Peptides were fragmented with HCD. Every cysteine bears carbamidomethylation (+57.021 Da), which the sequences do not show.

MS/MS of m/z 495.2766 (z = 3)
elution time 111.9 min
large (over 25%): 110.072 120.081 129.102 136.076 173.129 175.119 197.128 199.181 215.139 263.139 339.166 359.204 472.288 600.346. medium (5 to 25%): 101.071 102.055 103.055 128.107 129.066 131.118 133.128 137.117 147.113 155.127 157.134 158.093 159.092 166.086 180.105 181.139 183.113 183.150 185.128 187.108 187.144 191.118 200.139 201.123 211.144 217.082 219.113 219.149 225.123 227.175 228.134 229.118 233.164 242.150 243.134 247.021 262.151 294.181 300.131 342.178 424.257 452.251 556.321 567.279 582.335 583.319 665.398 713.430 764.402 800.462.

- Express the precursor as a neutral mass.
  Evaluating 3 × (m/z − 1.00728) gives 1482.808 Da.

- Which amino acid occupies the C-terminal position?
  Arginine (R).

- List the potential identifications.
  ELNLDVSLQLPSR (confident)

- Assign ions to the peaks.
  Q immonium	101.071
a1+	102.055
y1-NH3+	158.093
y1+	175.119
y3++	180.105
a2+	215.139
b2-H2O+	225.123
y4-NH3++	228.134
b2+	243.134
y2+	262.151
b3-H2O+	339.166
y3-NH3+	342.178
y3+	359.204
b4-H2O+	452.251
y4+	472.288
b5-H2O+	567.279
y5-H2O+	582.335
y5-NH3+	583.319
y5+	600.346
y6+	713.430
y7+	800.462